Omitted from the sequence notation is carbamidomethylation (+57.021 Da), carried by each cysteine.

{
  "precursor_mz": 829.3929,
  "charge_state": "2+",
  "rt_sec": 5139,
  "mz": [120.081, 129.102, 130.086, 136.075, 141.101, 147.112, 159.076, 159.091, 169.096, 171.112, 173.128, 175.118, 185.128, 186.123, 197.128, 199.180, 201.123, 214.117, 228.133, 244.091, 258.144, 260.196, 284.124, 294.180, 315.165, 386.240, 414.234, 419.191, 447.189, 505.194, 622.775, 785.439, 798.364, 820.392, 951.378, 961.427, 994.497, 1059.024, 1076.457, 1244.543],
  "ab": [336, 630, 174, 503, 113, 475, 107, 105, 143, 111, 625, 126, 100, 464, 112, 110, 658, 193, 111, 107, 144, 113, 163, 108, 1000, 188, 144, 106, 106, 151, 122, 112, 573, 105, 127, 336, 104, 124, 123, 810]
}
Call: TVNVPADYPYEDFK
ID confidence: near certain
Alternative assignments: none found
Chemical formula: C77H108N16O25
Calculated monoisotopic mass: 1656.7672 Da
Precursor error: +2.5 ppm
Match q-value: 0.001
Assignments:
  147.112 y1 +K
  294.180 y2 +F
  798.364 y6
  961.427 y7 +Y
  1076.457 y8 +D
  1244.543 y10 +PA
  622.775 y10++
  201.123 b2 +TV
  315.165 b3 +N
  414.234 b4 +V
  129.102 y1-H2O
  130.086 y1-NH3
  173.128 a2
  386.240 a4
  141.101 internal PA-CO
  169.096 internal PA
  186.123 internal VN-CO
  197.128 internal VP
  214.117 internal VN
  284.124 internal PAD
  447.189 internal PADY
  505.194 internal PYED
  120.081 imm(F)
  136.075 imm(Y)

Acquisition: Digest: trypsin. Fragmentation: HCD; instrument: Q Exactive Plus.